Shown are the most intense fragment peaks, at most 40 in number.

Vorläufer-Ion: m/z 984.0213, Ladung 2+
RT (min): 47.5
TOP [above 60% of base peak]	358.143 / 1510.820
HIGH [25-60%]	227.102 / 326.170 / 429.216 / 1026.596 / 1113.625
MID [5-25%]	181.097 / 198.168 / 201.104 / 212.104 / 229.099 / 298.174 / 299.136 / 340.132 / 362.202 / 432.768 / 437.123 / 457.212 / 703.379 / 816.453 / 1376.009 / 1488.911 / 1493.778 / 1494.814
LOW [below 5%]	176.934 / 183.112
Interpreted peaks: 201.104 a2, 212.104 int(PN), 227.102 int(PE), 229.099 b2, 298.174 int(SPL), 299.136 int(PNS), 326.170 int(PEV), 340.132 b3-H2O, 358.143 b3, 362.202 y3, 429.216 a4, 457.212 b4, 703.379 y6, 816.453 y7, 1026.596 y9, 1113.625 y10, 1493.778 y14-NH3, 1510.820 y14
Proposed peptide: MPEVPNSVSPLLNNLTNK
Reliability: 0.90
Mods: none; Molecular formula: C85H143N23O28S; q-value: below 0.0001; From protein: Importin beta SMX1 (SXM1, Q04175); Protein's organism: Saccharomyces cerevisiae; Observed mass: 1966.028 Da

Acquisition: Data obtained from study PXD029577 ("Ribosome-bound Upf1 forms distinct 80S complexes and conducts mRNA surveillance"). This sample is of Saccharomyces cerevisiae origin. Peptides were produced with trypsin as the protease.